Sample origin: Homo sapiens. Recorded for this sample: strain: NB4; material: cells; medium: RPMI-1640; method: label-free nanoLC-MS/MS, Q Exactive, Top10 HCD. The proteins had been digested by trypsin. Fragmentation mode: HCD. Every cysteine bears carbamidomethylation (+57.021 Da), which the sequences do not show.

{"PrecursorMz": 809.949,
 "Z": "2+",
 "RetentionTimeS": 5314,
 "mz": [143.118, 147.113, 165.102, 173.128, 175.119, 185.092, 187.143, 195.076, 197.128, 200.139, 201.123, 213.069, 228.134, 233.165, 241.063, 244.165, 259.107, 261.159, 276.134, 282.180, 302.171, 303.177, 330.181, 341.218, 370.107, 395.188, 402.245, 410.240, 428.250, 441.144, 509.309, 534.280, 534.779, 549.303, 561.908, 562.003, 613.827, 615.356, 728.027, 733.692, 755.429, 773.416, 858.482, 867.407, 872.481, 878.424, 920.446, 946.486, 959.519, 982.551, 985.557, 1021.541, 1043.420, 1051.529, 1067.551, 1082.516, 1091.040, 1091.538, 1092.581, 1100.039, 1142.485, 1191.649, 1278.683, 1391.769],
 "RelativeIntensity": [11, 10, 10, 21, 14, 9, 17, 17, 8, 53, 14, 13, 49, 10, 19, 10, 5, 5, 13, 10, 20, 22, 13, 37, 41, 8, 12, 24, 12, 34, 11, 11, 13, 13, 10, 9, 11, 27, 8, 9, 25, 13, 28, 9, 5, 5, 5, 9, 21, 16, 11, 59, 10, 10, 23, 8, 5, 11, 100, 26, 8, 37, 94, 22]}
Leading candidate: NLLSVAYKN[+0.9840]VVGGQR
Est. probability: 0.98
Alternatives: none found
Theoretical neutral mass: 1617.8839 Da | From protein: 14-3-3 protein sigma (SFN, P31947) | Protein positions: 42-56 | Precursor neutral mass: 1617.883 Da | Residues the ladder does not order: N1-L2, K8-N9, V10-G13
Fragment matches:
int(LS-CO): 173.13
y1: 175.12
a2: 200.14
int(LS): 201.12
b2: 228.13
y2: 303.18
b3: 341.22
b4-H2O: 410.24
b4: 428.25
b5-H2O: 509.31
y6: 615.36
y8: 858.48
b8-NH3: 872.48
y9: 1021.54
y10: 1092.58
y11: 1191.65
y12: 1278.68
y13: 1391.77